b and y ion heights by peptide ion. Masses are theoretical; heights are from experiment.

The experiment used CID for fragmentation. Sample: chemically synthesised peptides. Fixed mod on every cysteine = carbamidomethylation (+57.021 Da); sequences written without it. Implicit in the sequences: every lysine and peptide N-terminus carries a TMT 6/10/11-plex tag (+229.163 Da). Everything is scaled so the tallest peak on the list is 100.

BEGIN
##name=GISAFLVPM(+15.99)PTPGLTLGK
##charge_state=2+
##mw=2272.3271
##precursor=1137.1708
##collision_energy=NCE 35
[376.2757, 1] y1
[400.2757, 1] b2
[433.2972, 2] y2
[487.3078, 2] b3
[546.3813, 1] y3
[558.3448, 6] b4
[647.4290, 3] y4
[678.8915, 1] y11^2
[705.4133, 15] b5
[817.5345, 3] y6
[818.4974, 41] b6
[914.5872, 12] y7
[917.5658, 100] b7
[1112.6876, 11] y9
[1161.6539, 3] b9
[1259.7230, 1] y10
[1356.7759, 73] y11
[1359.7544, 3] b11
[1455.8442, 8] y12
[1456.8071, 4] b12
[1568.9283, 3] y13
[1715.9967, 2] y14
[1874.0659, 1] y16
END

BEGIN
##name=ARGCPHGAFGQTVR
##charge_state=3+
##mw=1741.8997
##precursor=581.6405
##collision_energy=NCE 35
[175.1190, 4] y1
[229.1579, 2] b2^2
[257.6686, 2] b3^2
[274.1874, 1] y2
[337.6839, 6] b4^2
[354.1954, 2] y6^2
[375.2350, 2] y3
[386.2103, 9] b5^2
[389.7140, 1] y7^2
[418.2247, 1] y8^2
[454.7397, 25] b6^2
[483.2505, 11] b7^2
[486.7541, 4] y9^2
[503.2936, 6] y4
[514.3299, 3] b3
[518.7690, 13] b8^2
[535.2805, 2] y10^2
[560.3151, 100] y5
[592.3032, 6] b9^2
[615.2958, 1] y11^2
[620.8140, 5] b10^2
[643.8066, 2] y12^2
[674.3605, 1] b4
[684.8433, 10] b11^2
[707.3835, 10] y6
[721.8571, 2] y13^2
[735.3671, 12] b12^2
[771.4133, 9] b5
[778.4206, 7] y7
[784.9013, 9] b13^2
[835.4421, 26] y8
[908.4722, 1] b6
[972.5010, 2] y9
[1069.5537, 2] y10
END

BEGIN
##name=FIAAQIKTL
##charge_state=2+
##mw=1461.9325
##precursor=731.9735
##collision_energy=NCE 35
[377.2386, 73] b1
[487.3158, 1] y7^2
[490.3227, 63] b2
[561.3598, 56] b3
[590.4075, 55] y3
[615.9023, 96] b7^2
[632.3969, 38] b4
[666.4262, 58] b8^2
[703.4915, 35] y4
[760.4555, 52] b5
[831.5501, 34] y5
[873.5396, 36] b6
[902.5872, 63] y6
[973.6243, 100] y7
[1086.7084, 66] y8
END

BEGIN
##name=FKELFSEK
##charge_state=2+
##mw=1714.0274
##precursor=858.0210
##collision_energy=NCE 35
[376.2757, 96] y1
[377.2386, 35] b1
[488.8152, 8] b4^2
[491.2764, 4] y6^2
[505.3183, 27] y2
[562.3494, 10] b5^2
[592.3503, 73] y3
[605.8654, 7] b6^2
[670.3867, 70] b7^2
[734.4965, 66] b2
[739.4188, 69] y4
[852.5028, 27] y5
[863.5391, 65] b3
[976.6232, 57] b4
[981.5454, 54] y6
[1123.6915, 63] b5
[1210.7236, 24] b6
[1338.8033, 39] y7
[1339.7662, 100] b7
END